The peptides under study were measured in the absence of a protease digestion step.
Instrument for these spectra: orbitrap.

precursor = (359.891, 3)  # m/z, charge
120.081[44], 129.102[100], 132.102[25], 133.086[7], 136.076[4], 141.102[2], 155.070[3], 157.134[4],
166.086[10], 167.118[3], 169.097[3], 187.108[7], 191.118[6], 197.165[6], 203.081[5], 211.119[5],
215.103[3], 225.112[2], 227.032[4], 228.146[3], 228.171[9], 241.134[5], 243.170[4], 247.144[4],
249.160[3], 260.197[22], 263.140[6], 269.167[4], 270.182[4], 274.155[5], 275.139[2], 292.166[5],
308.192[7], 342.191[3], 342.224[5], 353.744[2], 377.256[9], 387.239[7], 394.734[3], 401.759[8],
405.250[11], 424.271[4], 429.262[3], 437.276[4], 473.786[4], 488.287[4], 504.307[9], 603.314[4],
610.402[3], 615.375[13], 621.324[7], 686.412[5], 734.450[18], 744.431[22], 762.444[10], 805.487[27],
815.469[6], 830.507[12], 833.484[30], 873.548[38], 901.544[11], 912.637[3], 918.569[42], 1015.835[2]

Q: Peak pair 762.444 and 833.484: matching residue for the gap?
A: Subtraction gives 71.040, which matches the residue mass of alanine (A) (71.037).

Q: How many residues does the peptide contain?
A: 9 residues in total.

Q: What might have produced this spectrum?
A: ARKMKFALL
Est. probability: 99%

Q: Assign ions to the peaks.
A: 132.102 = y(1), 228.146 = b(2), 615.375 = b(5), 308.192 = b(5) 2+, 762.444 = b(6), 833.484 = b(7), 473.786 = b(8) 2+, 211.119 = b(2)-NH3, 744.431 = b(6)-H2O, 815.469 = b(7)-H2O, 734.450 = a(6), 805.487 = a(7), 120.081 = imm F

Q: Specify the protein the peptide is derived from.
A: Protein disulfide-isomerase A6 (PDIA6, Q15084), residues 364 to 372.

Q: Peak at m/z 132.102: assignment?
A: The signal at m/z 132.102 corresponds to y(1), namely the last residue (L), charge 1+.